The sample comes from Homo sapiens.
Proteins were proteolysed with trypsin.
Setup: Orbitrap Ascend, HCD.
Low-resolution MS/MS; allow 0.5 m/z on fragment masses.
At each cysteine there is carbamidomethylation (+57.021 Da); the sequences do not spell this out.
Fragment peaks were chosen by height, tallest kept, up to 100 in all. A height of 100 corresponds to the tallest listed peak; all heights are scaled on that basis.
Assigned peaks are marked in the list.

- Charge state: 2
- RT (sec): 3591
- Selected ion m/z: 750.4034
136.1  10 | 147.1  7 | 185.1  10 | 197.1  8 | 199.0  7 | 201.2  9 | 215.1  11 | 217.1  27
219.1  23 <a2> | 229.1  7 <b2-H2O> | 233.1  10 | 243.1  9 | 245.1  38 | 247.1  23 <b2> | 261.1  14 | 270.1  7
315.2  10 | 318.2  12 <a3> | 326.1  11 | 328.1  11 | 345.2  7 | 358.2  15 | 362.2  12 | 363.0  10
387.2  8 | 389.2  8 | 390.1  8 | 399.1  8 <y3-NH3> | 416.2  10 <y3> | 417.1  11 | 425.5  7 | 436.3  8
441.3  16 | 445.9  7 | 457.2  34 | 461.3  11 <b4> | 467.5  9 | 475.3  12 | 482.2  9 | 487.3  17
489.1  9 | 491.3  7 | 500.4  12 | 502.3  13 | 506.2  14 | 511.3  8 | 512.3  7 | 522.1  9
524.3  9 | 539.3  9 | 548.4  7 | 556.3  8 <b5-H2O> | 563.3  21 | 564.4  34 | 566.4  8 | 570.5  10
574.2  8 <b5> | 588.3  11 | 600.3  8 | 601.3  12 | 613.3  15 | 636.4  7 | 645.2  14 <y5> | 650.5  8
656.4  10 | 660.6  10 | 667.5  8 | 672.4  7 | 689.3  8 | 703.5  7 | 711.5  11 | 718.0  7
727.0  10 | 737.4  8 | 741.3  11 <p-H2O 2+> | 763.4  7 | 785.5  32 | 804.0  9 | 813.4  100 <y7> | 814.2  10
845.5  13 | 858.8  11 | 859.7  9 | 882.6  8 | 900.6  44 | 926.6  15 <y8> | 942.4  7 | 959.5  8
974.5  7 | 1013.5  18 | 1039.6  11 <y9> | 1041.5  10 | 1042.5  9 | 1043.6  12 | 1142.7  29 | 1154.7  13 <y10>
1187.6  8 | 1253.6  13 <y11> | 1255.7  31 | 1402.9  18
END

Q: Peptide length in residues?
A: 13 amino acid residues.

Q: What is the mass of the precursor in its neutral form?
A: Evaluating 2 × (m/z − 1.00728) gives 1498.792 Da.

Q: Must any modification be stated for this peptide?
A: Yes. On the peptide: a heavy SILAC label on K13.

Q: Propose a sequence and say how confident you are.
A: VFVDLLPATQCTK[+8.0142] (99%)

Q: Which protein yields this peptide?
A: N-alpha-acetyltransferase 25, NatB auxiliary subunit (NAA25, Q14CX7), residues 371 to 383.

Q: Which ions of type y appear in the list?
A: y3, y5, y7, y8, y9, y10 and y11.

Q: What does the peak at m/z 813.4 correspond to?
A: Ion: y7. m/z: 813.4. Corresponds to the last 7 residues (PATQCTK), charge 1+.

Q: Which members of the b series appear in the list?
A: b2, b4 and b5.